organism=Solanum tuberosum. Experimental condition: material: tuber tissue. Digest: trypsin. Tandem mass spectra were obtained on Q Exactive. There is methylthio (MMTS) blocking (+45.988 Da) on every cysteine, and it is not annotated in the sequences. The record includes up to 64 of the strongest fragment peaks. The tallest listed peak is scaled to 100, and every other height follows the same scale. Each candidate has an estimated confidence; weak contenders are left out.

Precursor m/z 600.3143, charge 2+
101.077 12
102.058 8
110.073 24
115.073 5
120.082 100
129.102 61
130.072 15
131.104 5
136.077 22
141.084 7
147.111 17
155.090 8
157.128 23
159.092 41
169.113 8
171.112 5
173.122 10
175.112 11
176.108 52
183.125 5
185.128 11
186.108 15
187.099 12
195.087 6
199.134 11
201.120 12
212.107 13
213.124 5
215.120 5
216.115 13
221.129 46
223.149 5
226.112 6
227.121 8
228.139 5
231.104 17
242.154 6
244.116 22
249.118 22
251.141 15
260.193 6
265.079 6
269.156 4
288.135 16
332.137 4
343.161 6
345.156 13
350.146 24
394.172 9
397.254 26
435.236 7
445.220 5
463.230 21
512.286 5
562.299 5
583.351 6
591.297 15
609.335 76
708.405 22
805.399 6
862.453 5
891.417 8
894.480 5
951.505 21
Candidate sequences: {"FTGWVPDHLK": "99%"}
Theoretical neutral mass: 1198.6135 Da
Error: +0.5 ppm
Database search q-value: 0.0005
Residues the ladder does not order: F1-T2
Fragment assignments: y1 at 147.111, y2 at 260.193, y3 at 397.254, y4 at 512.286, y5 at 609.335, y6 at 708.405, y7 at 894.480, y8 at 951.505, b5 at 591.297, y1-H2O at 129.102, b3-H2O at 288.135, a2 at 221.129, int TGW at 345.156, int PDH at 350.146, int PDHL at 463.230, Imm-H at 110.073, Imm-F at 120.082, Imm-W at 159.092